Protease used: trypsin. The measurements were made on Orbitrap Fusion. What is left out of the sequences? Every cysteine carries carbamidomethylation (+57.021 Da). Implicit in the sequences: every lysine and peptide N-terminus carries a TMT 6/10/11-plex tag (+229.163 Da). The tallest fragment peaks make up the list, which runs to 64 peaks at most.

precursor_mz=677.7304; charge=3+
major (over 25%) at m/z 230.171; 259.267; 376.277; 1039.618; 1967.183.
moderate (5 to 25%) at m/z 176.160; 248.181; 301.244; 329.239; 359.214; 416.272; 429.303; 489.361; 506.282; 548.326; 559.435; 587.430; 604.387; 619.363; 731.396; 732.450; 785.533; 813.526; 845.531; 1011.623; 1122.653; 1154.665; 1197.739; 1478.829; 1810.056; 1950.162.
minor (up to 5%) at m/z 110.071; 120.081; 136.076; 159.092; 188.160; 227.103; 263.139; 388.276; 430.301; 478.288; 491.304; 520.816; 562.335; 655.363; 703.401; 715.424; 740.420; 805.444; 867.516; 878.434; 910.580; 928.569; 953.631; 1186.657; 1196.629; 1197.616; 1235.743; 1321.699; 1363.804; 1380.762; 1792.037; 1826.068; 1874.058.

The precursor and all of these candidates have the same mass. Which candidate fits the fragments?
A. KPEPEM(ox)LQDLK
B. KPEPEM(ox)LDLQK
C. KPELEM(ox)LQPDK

Answer: A, KPEPEM(ox)LQDLK. Matched ions (b and y): 10 for A, 8 for B and 4 for C.

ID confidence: firm
Assignments: intact tag (230.171); y1 (376.277); y2 (489.361); a1 (559.435); b1 (587.430); y3 (604.387); y4-NH3 (715.424); y4 (732.450); a3 (785.533); b3 (813.526); y5 (845.531); b4 (910.580); y6-CH4SO (928.569); a5 (1011.623); b5 (1039.618); b6-CH4SO (1122.653); y8-CH4SO (1154.665); b6 (1186.657); b7-CH4SO (1235.743); b8-CH4SO (1363.804); y10-CH4SO (1380.762); b9-CH4SO (1478.829)